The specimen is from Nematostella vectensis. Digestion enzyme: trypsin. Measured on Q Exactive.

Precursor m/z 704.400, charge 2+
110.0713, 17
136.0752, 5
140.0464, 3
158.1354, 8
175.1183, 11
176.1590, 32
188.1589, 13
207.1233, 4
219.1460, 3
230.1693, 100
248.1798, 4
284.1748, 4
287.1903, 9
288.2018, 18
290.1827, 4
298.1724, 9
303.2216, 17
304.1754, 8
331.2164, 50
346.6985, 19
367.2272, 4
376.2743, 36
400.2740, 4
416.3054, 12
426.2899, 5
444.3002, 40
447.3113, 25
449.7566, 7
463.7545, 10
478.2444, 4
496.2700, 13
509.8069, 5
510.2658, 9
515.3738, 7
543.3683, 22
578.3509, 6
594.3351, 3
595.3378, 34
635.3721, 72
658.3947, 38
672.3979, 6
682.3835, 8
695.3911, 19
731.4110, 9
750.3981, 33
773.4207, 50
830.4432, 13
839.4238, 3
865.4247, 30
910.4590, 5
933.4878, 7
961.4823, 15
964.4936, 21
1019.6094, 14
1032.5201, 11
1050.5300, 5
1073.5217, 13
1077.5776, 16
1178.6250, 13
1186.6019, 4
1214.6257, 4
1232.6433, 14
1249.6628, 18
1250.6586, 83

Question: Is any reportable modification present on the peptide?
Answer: Yes. To report: a TMT 6/10/11-plex tag on the N-terminus and a TMT 6/10/11-plex tag on K9.

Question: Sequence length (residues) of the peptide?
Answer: The peptide is 9 residues long.

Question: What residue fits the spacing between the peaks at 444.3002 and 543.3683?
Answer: The gap is 99.0681, which matches valine (V), residue mass 99.0684.

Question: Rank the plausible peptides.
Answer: [TMT6plex]-TLVDDGMAK[TMT6plex] (prob. 0.99)

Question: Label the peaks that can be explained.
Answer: cleaved tag 230.1693, a1+ 303.2216, b1+ 331.2164, y1+ 376.2743, a2+ 416.3054, b2-H2O+ 426.2899, b2+ 444.3002, y2+ 447.3113, a3+ 515.3738, b3+ 543.3683, y3+ 578.3509, y4+ 635.3721, b4+ 658.3947, parent-H2O++ 695.3911, y5+ 750.3981, b5+ 773.4207, b6+ 830.4432, y6+ 865.4247, a7+ 933.4878, b7+ 961.4823, y7+ 964.4936, b8+ 1032.5201, y8+ 1077.5776

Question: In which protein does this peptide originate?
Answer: serine--tRNA ligase (NEMVEDRAFT_v1g239510, A7RN37), residues 109 to 117.

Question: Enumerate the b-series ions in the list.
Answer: b1, b2, b3, b4, b5, b6, b7 and b8.

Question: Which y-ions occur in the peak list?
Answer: y1, y2, y3, y4, y5, y6, y7 and y8.

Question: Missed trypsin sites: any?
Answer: Zero.